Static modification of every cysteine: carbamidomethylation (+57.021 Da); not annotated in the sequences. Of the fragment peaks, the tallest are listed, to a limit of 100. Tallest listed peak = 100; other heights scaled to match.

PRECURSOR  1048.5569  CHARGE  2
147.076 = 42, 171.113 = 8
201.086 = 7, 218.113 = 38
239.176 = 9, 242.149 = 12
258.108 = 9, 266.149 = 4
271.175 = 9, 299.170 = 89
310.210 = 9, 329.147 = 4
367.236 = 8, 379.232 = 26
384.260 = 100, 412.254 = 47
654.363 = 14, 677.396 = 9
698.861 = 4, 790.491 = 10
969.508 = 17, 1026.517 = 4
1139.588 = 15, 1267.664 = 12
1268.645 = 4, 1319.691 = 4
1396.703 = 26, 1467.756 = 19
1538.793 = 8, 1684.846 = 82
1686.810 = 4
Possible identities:
1) GLAGIPPAIFGASVEGLQEAAQ	0.90
Modified residues: none
Molecular formula: C94H150N24O30
Calculated mass: 2095.0950 Da
Precursor mass error: +2.0 ppm
Bonds covered: 7 of 21
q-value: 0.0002
Source protein: NADH-quinone oxidoreductase subunit G (nuoG, Q88FH2)
Residues: 883-904
Taxon: Pseudomonas putida
Observed mass: 2095.099 Da
Order taken from the database: G1-L2, P6-A8, I9-A20
Explained peaks:
m/z 147.08: y1
m/z 171.11: b2
m/z 201.09: y2-NH3
m/z 218.11: y2
m/z 242.15: b3
m/z 258.11: int QE
m/z 266.15: int PPA
m/z 271.18: a4
m/z 299.17: b4
m/z 329.15: int QEA
m/z 379.23: int IPPA
m/z 384.26: a5
m/z 412.25: b5
m/z 677.40: b8
m/z 1684.85: y17

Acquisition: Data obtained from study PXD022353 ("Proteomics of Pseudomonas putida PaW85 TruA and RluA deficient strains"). The origin of the sample is Pseudomonas putida KT2440. The sample: strain: PaW85 (KT2440 isogenic); material: whole cells; genotype: wild type; medium: M9 glucose + casamino acids; time: mid-log phase. Cleaved with trypsin. Instrument of acquisition: LTQ Orbitrap XL.